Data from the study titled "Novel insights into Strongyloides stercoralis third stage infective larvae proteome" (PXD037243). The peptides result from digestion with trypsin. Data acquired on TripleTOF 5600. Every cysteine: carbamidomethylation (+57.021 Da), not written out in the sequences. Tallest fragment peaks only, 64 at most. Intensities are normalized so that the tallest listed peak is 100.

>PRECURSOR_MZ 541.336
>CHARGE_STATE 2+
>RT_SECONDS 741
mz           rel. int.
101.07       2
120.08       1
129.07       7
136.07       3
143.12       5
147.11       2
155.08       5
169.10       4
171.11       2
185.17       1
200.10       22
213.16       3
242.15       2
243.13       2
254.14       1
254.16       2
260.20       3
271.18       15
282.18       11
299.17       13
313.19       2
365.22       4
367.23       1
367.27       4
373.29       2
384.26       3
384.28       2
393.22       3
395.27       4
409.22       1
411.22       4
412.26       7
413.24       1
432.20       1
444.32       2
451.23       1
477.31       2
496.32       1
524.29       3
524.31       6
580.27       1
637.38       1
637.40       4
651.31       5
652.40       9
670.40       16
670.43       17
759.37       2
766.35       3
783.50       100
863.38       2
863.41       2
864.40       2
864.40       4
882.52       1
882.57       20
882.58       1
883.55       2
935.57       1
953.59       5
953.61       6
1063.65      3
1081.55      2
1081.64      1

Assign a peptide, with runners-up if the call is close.
GAAVLEPALIK (0.99)

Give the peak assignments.
147.11 → y1
260.20 → y2
373.29 → y3
444.32 → y4
670.40 → y6
783.50 → y7
882.57 → y8
953.61 → y9
477.31 → y9++
129.07 → b2
200.10 → b3
299.17 → b4
412.26 → b5
935.57 → b10
652.40 → y6-H2O
101.07 → a2
271.18 → a4
384.26 → a5
143.12 → int(AV-CO)
169.10 → int(PA)
171.11 → int(AV)
185.17 → int(VL-CO)
213.16 → int(VL)
243.13 → int(LE)
282.18 → int(PAL)
395.27 → int(PALI)
411.22 → int(LEPA)
413.24 → int(AVLE)